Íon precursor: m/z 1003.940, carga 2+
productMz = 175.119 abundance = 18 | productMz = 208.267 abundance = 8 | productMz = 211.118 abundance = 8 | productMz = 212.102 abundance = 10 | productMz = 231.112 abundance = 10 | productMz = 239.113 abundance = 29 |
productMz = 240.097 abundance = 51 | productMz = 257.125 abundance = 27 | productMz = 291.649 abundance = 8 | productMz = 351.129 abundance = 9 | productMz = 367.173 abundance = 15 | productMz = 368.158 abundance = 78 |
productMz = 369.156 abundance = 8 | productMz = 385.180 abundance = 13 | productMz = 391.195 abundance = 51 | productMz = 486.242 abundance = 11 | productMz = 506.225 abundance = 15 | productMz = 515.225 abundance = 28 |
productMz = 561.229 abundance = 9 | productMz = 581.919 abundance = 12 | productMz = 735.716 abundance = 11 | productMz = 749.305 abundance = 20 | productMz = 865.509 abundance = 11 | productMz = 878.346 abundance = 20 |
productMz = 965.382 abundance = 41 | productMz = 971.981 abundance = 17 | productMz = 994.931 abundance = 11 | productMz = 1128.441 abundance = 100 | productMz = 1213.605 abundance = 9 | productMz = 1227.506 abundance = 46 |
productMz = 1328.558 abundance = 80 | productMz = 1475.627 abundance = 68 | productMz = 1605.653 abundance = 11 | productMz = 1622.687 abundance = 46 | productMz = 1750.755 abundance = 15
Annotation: y1 +R 175.119; y3 +SE 391.195; y4 +D 506.225; y6 +NE 749.305; y7 +E 878.346; y8 +S 965.382; y9 +Y 1128.441; y10 +V 1227.506; y11 +T 1328.558; y12 +F 1475.627; y13 +F 1622.687; y14 +Q 1750.755; b2 +QQ 257.125; b3 +Q 385.180; y13-NH3 1605.653; b2-H2O 239.113; b2-NH3 240.097; b3-H2O 367.173; b3-NH3 368.158; b4-NH3 515.225; precursor-H2O++ 994.931
Top hit: QQQFFTVYSENEDSER, 0.99
Modified residues: none; Monoisotopic mass: 2005.8654 Da; Share of listed intensity explained: 85%; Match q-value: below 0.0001; Protein: Translation initiation factor eIF2B subunit gamma (GCD1, P09032); Residues: 219-234; Protein's organism: Saccharomyces cerevisiae; Observed mass: 2005.865 Da; Stretches of unproven order: N11-E12, S14-E15

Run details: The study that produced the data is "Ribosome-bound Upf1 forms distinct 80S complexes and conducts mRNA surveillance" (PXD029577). Organism(s): Saccharomyces cerevisiae. RNase I-digested lysates; anti-FLAG immunopurification of ribosomes; sucrose cushion pelleting; short SDS-PAGE, in-gel trypsin digestion; nanoLC C18 reversed-phase, 60 min gradient; data-dependent HCD MS/MS on Orbitrap Fusion Lumos or Q Exactive. The sample: method: Orbitrap Fusion Lumos, C-terminal FLAG tag dataset. enzyme=trypsin.